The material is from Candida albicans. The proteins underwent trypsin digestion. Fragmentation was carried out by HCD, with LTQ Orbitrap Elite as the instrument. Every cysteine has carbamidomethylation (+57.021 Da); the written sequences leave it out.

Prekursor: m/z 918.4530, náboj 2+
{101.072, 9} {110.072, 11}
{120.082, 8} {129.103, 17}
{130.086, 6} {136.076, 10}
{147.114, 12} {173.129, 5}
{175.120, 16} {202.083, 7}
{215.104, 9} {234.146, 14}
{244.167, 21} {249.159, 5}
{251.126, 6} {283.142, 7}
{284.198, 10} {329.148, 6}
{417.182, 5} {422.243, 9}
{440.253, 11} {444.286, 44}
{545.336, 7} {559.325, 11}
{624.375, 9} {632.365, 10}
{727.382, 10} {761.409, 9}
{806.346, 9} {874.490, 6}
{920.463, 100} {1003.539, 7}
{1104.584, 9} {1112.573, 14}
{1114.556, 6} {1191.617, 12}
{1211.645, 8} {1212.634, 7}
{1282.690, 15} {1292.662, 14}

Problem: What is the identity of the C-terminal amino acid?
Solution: Lysine, symbol K.

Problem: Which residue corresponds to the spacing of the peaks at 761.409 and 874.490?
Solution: The spacing of 113.081 matches leucine or isoleucine (L/I), whose residue mass is 113.084.

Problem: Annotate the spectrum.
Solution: 101.072 = immonium Q | 129.103 = y1-H2O | 130.086 = y1-NH3 | 147.114 = y1 | 215.104 = b2 | 234.146 = y2 | 329.148 = b3 | 444.286 = y4 | 545.336 = y5 | 632.365 = y6 | 761.409 = y7 | 874.490 = y8 | 1003.539 = y9 | 1104.584 = y10 | 1191.617 = y11 | 1292.662 = y12

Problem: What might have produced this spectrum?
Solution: VDNSQTSTELESTPLSK [0.99]